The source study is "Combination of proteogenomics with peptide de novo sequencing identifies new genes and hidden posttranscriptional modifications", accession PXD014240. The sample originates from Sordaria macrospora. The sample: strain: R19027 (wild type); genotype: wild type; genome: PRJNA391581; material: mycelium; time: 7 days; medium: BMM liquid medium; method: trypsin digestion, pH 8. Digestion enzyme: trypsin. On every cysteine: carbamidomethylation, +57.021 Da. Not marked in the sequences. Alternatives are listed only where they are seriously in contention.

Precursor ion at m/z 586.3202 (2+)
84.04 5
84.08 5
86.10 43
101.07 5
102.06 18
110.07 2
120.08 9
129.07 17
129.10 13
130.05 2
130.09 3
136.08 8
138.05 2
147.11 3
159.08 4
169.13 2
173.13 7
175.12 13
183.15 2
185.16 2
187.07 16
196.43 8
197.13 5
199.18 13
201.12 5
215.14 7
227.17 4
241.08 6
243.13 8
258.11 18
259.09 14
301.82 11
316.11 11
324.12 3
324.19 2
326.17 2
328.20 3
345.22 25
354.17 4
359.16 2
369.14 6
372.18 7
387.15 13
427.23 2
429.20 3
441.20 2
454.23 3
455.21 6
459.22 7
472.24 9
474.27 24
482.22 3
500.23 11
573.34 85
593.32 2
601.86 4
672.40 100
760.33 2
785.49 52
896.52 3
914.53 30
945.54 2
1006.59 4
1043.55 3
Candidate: AGEELVVEGLR - 0.99
Mods: none
Monoisotopic mass: 1170.6245 Da
Explained intensity: 79%
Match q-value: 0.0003
Matched peaks:
84.04	Imm-E-H2O
86.10	Imm-L/I
101.07	a_2
102.06	Imm-E
129.07	b_2
159.08	GE-CO internal
175.12	y_1
187.07	GE internal
215.14	EL-CO internal
241.08	EE-H2O internal
243.13	EL internal
258.11	b_3
259.09	EE internal
316.11	GEE internal
328.20	y_3-NH3
345.22	y_3
354.17	EEL-H2O internal
359.16	a_4
369.14	b_4-H2O
372.18	EEL internal
387.15	b_4
429.20	GEEL internal
472.24	a_5
474.27	y_4
482.22	b_5-H2O
500.23	b_5
573.34	y_5
672.40	y_6
785.49	y_7
896.52	y_8-H2O
914.53	y_8